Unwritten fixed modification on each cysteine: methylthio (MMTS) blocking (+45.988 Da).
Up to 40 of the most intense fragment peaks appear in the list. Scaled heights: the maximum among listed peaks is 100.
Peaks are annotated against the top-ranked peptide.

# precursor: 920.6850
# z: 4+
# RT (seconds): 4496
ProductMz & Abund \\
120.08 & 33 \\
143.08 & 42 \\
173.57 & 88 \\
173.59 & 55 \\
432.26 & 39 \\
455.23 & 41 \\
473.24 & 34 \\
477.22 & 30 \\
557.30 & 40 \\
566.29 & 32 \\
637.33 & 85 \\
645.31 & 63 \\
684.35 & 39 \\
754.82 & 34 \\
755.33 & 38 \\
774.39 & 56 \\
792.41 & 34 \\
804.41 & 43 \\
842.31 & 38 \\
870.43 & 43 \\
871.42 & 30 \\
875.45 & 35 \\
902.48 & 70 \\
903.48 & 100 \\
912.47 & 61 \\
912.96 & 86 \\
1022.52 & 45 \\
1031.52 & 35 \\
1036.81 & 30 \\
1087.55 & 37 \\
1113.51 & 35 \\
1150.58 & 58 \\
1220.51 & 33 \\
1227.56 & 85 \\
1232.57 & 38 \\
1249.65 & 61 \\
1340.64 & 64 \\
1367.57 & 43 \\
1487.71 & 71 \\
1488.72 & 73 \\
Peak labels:
m/z 432.26: y4+
m/z 684.35: y6+ +HD
m/z 870.43: y7+ +W
m/z 1113.51: y9+ +NE
m/z 1227.56: y10+ +N
m/z 1340.64: y11+ +I
m/z 1487.71: y12+ +F
m/z 1232.57: y20++
m/z 1036.81: y26+++
m/z 143.08: b2+ +AA
m/z 473.24: b6+
m/z 455.23: b6-H2O+
m/z 477.22: PNHQ internal
m/z 645.31: PAPNHQ internal
m/z 120.08: F immonium
m/z 1488.72: y12+ iso1
Likeliest peptide: AAATSAVPAPNHQPEVFCNQIFINNEWHDAVSR 90%
Modifications: only the fixed ones | Formula: C161H239N47O49S2 | Calculated monoisotopic mass: 3678.7096 Da | Explained intensity: 38% | Bonds covered: 11 of 32 | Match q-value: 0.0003 | Protein: Aldehyde dehydrogenase, mitochondrial (Aldh2, P47738) | Protein's organism: Mus musculus | Neutral mass: 3678.711 Da | Peptide ends: one end was not made by the enzyme | Residues the ladder does not order: A3-A6, P8-Q13, P14-I21, N25-E26, H28-D29, A30-R33

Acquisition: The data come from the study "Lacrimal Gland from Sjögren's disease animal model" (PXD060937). The material is from Mus musculus. Digestion protease: trypsin. Fragment spectra were generated by HCD and measured on Orbitrap Fusion ETD.